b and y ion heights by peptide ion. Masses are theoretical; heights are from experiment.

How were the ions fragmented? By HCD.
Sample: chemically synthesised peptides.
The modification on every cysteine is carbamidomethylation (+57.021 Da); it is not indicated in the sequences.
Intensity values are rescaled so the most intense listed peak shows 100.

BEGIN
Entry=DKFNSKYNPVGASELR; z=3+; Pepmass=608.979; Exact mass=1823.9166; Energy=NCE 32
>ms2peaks
175.119 [32] y1, 244.129 [10] b2, 288.203 [17] y2
391.198 [6] b3, 414.732 [14] y8(2+), 417.246 [3] y3
504.278 [14] y4, 547.767 [6] b9(2+), 575.315 [15] y5
597.301 [8] b10(2+), 617.333 [4] y11(2+), 632.336 [100] y6
660.849 [4] y12(2+), 717.870 [4] y13(2+), 731.405 [15] y7
769.368 [6] b14(2+), 791.405 [14] y14(2+), 828.457 [35] y8
883.431 [4] b7, 942.500 [7] y9, 997.474 [4] b8
1105.564 [7] y10
END

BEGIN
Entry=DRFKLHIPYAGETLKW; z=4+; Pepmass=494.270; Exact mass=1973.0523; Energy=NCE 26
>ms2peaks
205.097 [25] y1, 274.166 [13] y4(2+), 333.192 [29] y2
336.531 [5] b8(3+), 390.885 [7] b9(3+), 399.224 [5] b6(2+)
402.716 [3] y7(2+), 414.565 [7] b10(3+), 446.276 [17] y3
455.767 [38] b7(2+), 504.293 [13] b8(2+), 510.268 [4] b13(3+)
547.324 [50] y4, 585.825 [100] b9(2+), 589.316 [4] y10(2+)
590.661 [4] b15(3+), 621.343 [46] b10(2+), 649.854 [52] b11(2+)
676.366 [15] y5, 714.388 [21] y12(2+), 733.388 [23] y6
764.899 [4] b13(2+), 804.425 [6] y7, 821.441 [3] b14(2+)
910.526 [9] b7
END

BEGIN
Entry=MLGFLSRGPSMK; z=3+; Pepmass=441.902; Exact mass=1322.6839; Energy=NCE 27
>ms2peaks
147.113 [7] y1, 245.132 [6] b2, 278.153 [3] y2
302.153 [1] b3, 381.700 [1] y7(2+), 438.242 [7] y8(2+)
511.776 [7] y9(2+), 519.260 [2] y5, 540.287 [100] y10(2+)
596.829 [50] y11(2+), 675.361 [1] y6, 762.393 [8] y7
875.477 [6] y8, 1046.545 [2] b10
END